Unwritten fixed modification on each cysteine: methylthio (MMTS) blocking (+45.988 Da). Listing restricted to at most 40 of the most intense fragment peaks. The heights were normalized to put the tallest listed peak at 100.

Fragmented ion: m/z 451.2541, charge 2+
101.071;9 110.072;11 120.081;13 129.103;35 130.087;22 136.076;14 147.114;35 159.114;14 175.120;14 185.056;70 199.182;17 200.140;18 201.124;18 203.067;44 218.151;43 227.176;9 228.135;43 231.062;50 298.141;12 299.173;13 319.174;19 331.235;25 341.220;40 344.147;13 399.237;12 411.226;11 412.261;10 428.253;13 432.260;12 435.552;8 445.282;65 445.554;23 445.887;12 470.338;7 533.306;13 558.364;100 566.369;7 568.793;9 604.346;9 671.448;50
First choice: DDLINLAK (99%)
Modified residues: none | Formula: C39H68N10O14 | Monoisotopic mass: 900.4916 Da | Precursor error: +2.2 ppm | Backbone bonds with an ion: 6 of 7 | Source protein: Meiotic sister chromatid recombination protein 1 (MSC1, Q03104) | Residues: 473-480 | Order not fixed by the main ion series: none
Ion assignments:
101.071;9(unknown) 110.072;11(unknown) 120.081;13(unknown) 129.103;35(y1-H2O) 130.087;22(y1-NH3) 136.076;14(unknown) 147.114;35(y1) 159.114;14(unknown) 175.120;14(unknown) 185.056;70(unknown) 199.182;17(int(LI-CO)) 200.140;18(y2-H2O) 201.124;18(y2-NH3) 203.067;44(a2) 218.151;43(y2) 227.176;9(int(LI)) 228.135;43(int(IN)) 231.062;50(b2) 298.141;12(unknown) 299.173;13(int(NLA)) 319.174;19(unknown) 331.235;25(y3) 341.220;40(int(LIN)) 344.147;13(b3) 399.237;12(unknown) 411.226;11(unknown) 412.261;10(unknown) 428.253;13(y4-NH3) 432.260;12(unknown) 435.552;8(unknown) 445.282;65(y4) 445.554;23(unknown) 445.887;12(unknown) 470.338;7(unknown) 533.306;13(unknown) 558.364;100(y5) 566.369;7(unknown) 568.793;9(unknown) 604.346;9(unknown) 671.448;50(y6)

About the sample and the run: The sample was prepared from Saccharomyces cerevisiae. Sample conditions: material: mitochondria; method: Orbitrap Exploris 480, DDA positive mode. Enzymatic digestion was performed using trypsin.